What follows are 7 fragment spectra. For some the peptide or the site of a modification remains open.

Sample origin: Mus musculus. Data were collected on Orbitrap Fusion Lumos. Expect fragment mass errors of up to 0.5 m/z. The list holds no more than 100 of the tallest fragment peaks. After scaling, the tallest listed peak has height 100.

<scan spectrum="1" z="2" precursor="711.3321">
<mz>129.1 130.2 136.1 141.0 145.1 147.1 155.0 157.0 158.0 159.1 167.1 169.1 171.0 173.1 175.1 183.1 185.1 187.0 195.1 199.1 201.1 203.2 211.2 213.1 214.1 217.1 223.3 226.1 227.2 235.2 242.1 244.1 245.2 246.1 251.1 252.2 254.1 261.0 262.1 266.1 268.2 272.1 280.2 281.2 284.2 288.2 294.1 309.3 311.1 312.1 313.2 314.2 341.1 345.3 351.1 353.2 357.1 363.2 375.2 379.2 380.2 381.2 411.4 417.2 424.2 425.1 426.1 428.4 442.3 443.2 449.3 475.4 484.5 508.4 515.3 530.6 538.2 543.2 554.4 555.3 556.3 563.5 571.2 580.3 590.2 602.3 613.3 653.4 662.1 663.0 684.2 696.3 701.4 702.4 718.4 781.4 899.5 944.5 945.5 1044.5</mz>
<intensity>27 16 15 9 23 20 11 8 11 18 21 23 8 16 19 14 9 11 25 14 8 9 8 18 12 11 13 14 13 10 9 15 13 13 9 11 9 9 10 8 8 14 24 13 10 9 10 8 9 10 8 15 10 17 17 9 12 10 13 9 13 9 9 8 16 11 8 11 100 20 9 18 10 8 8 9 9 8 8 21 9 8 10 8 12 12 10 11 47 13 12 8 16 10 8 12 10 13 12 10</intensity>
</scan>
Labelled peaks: 147.1 [y1]; 345.3 [y3]; 442.3 [y4]; 571.2 [y5]; 684.2 [y6]; 781.4 [y7]; 173.1 [b2]; 288.2 [b3]; 375.2 [b4]; 129.1 [y1-H2O]; 515.3 [y9-H2O^2]; 155.0 [b2-H2O]; 357.1 [b4-H2O]; 543.2 [b6-H3PO4]; 145.1 [a2]; 662.1 [parent-H3PO4^2]; 443.2 [y4+i]
Candidates, best first:
1) TADSVS(+79.97)PLEPPTK, 95%

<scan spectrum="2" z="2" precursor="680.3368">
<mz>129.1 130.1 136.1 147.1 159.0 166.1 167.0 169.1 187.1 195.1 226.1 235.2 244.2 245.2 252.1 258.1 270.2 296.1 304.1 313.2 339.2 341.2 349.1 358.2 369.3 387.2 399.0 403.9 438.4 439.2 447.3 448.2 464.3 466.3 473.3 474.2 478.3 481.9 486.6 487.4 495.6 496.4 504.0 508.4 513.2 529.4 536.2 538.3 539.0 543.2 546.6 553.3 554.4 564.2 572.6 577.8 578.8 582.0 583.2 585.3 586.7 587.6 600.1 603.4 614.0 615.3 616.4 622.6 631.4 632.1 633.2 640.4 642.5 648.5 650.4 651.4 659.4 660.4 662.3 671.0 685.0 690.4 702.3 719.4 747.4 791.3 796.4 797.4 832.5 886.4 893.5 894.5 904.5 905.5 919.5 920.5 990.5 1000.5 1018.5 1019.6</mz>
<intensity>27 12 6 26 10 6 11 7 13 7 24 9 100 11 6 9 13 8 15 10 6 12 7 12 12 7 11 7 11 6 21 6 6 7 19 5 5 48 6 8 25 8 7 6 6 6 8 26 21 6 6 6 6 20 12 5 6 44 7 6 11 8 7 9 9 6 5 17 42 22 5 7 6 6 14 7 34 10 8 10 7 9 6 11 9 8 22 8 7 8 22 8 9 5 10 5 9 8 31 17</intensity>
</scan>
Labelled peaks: 147.1 [y1]; 244.2 [y2]; 358.2 [y3]; 659.4 [y6]; 796.4 [y7]; 893.5 [y8]; 447.3 [y8^2]; 187.1 [b2]; 564.2 [b5]; 129.1 [y1-H2O]; 226.1 [y2-H2O]; 341.2 [y3-NH3]; 481.9 [y9-H3PO4^2]; 582.0 [y11-H3PO4^2]; 169.1 [b2-H2O]; 369.3 [b4-H3PO4]; 466.3 [b5-H3PO4]; 603.4 [b6-H3PO4]; 690.4 [b7-H3PO4]; 791.3 [b8-H3PO4]; 904.5 [b9-H3PO4]; 1018.5 [b10-H3PO4]; 159.0 [a2]; 536.2 [a5]; 631.4 [parent-H3PO4^2]; 660.4 [y6+i]; 797.4 [y7+i]; 894.5 [y8+i]; 905.5 [b9-H3PO4+i]; 1019.6 [b10-H3PO4+i]
Candidates, best first:
1) VSLS(+79.97)PHSTLNPK, 99%

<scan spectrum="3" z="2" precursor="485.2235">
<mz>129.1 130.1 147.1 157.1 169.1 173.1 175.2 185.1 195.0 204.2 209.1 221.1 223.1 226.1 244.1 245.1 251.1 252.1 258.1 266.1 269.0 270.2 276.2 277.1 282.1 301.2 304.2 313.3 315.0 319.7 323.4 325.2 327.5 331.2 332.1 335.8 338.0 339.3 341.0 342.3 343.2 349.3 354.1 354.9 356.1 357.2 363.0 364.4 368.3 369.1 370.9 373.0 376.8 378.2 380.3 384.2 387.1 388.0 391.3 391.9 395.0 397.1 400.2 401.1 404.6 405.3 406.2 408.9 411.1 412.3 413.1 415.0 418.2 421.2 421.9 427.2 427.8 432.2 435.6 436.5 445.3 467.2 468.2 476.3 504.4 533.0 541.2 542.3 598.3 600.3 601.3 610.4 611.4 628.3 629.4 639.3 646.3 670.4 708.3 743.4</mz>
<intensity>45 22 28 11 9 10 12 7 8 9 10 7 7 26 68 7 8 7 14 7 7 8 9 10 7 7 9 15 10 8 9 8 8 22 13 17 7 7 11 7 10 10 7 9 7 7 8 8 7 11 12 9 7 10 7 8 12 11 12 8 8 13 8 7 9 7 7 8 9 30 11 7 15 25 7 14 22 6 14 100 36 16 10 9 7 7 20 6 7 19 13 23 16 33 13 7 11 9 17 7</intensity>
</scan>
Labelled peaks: 147.1 [y1]; 244.1 [y2]; 331.2 [y3]; 646.3 [y6]; 411.1 [b3]; 639.3 [b5]; 628.3 [b6-H3PO4]; 708.3 [b6-H2O]; 129.1 [a1]; 226.1 [b2-H3PO4 or y2-H2O]; 412.3 [b4-H3PO4 or b7^2]; 541.2 [b5-H3PO4 or y5-H2O]; 436.5 [parent-H3PO4^2]; 476.3 [parent-H2O^2]; 629.4 [b6-H3PO4+i]
Candidates, best first:
1) RS(+79.97)SVESPK, 90%

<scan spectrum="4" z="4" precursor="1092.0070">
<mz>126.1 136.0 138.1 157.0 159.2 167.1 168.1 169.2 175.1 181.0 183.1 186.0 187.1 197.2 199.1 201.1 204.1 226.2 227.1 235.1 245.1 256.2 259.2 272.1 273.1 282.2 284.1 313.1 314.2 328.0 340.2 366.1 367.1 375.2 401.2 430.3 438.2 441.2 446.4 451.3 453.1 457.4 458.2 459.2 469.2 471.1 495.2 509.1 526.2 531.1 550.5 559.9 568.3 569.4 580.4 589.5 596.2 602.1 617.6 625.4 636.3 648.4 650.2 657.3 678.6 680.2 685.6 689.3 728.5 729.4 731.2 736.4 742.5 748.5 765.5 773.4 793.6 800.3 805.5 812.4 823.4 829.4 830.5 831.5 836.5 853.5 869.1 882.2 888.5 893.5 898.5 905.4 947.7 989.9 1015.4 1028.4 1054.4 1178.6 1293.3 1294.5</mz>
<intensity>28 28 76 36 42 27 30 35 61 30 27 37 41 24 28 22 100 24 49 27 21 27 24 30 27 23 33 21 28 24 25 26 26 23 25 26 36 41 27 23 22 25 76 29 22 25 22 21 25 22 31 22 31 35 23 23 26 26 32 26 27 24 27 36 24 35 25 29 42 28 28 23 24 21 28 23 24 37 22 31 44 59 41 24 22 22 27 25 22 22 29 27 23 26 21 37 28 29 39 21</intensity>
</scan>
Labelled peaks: nothing assigned
Candidates, best first: unidentified

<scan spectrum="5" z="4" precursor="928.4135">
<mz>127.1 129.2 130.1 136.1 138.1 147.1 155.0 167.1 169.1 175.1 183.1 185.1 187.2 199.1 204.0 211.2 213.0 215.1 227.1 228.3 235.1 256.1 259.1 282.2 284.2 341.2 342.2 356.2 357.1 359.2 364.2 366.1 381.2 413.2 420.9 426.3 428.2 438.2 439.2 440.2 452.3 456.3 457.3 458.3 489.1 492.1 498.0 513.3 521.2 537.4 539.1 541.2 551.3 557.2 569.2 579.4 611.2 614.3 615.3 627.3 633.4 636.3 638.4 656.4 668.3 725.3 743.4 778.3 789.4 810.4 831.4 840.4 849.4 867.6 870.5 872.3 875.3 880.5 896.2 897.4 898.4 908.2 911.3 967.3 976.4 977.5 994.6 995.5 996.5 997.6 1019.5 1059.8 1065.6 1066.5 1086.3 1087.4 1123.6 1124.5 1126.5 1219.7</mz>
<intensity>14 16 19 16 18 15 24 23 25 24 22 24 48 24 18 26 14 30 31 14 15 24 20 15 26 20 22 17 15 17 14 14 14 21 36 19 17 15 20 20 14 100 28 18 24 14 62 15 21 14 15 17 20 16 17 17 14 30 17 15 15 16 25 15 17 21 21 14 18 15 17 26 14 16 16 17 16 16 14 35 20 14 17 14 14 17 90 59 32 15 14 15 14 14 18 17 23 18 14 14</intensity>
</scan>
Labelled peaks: nothing assigned
Candidates, best first: no peptide assigned

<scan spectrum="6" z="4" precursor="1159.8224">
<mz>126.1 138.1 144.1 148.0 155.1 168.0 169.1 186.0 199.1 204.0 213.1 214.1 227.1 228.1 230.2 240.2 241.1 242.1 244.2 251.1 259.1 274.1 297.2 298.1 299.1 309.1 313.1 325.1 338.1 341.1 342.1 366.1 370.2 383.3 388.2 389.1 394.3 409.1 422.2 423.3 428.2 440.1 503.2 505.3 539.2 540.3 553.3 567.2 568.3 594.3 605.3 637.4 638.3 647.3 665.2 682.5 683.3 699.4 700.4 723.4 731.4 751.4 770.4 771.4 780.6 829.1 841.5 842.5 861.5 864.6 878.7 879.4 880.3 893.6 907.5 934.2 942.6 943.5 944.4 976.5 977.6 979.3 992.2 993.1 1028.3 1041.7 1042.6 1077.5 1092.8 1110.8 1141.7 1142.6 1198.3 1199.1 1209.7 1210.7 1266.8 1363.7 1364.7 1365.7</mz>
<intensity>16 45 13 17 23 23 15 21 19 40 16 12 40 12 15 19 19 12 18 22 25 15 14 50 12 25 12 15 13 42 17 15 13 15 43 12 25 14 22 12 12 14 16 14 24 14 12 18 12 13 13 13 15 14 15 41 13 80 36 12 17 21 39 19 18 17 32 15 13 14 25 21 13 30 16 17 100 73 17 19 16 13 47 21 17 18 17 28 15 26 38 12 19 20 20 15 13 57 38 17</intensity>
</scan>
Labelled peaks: 244.2 [y2]; 388.2 [y4]; 503.2 [y5]; 699.4 [y7]; 841.5 [y9]; 942.6 [y10]; 1209.7 [y13]; 605.3 [y13^2]; 1266.8 [y14]; 1363.7 [y15]; 230.2 [b2]; 907.5 [b8]; 829.1 [b15^2]; 992.2 [b18^2]; 1041.7 [b19^2]; 1141.7 [b21^2]; 1198.3 [b22^2]; 227.1 [y2-NH3]; 213.1 [b2-NH3]; 976.5 [b9-H3PO4]; 553.3 [b10-H3PO4^2]; 731.4 [b14-H3PO4^2]; 893.6 [b17-H3PO4^2]; 1092.8 [b21-H3PO4^2]; 770.4 [y8 or b7]; 389.1 [y4+i]; 700.4 [y7+i]; 842.5 [y9+i]; 943.5 [y10+i]; 1210.7 [y13+i]; 1364.7 [y15+i]
Candidates, best first:
1) TQTEGPRHS(+79.97)EEGLGPVQVVAEIPDQPEALQPGPGITAAPVDSGPK, 50%
2) TQT(+79.97)EGPRHSEEGLGPVQVVAEIPDQPEALQPGPGITAAPVDSGPK, 45%
Positional isomers that this scan does not fully resolve.

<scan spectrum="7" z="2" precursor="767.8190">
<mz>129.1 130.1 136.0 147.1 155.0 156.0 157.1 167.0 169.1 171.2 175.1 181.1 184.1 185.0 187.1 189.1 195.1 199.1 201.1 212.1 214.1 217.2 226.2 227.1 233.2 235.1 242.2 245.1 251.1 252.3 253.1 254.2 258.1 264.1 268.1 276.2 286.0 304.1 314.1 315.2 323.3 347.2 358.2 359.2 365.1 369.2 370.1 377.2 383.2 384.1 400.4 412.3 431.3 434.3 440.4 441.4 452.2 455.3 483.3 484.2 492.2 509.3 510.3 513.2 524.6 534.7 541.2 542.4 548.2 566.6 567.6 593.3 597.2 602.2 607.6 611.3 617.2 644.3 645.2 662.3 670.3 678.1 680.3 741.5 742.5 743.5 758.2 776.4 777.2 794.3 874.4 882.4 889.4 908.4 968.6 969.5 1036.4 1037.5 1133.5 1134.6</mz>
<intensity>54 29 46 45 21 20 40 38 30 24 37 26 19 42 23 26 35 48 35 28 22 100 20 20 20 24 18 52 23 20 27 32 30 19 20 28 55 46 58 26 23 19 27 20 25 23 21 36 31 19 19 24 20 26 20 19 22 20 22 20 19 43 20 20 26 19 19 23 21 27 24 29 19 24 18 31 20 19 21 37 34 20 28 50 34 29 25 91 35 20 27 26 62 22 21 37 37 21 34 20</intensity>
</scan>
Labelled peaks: 147.1 [y1]; 377.2 [y3]; 492.2 [y4]; 593.3 [y5]; 874.4 [y7]; 217.2 [b2]; 304.1 [b3]; 548.2 [b5]; 129.1 [y1-H2O]; 258.1 [y2-H2O]; 662.3 [y6-H3PO4]; 776.4 [y7-H3PO4]; 889.4 [y8-H3PO4]; 1036.4 [y9-H3PO4]; 1133.5 [y10-H3PO4]; 199.1 [b2-H2O]; 286.0 [b3-H2O]; 383.2 [b4-H2O]; 189.1 [a2]; 276.2 [y2 or a3]; 777.2 [y7-H3PO4+i]; 1037.5 [y9-H3PO4+i]
Candidates, best first:
1) ESSPFINS(+79.97)TDTEK, 85%
2) ESSPFINST(+79.97)DTEK, 15%
Positional isomers that this scan does not fully resolve.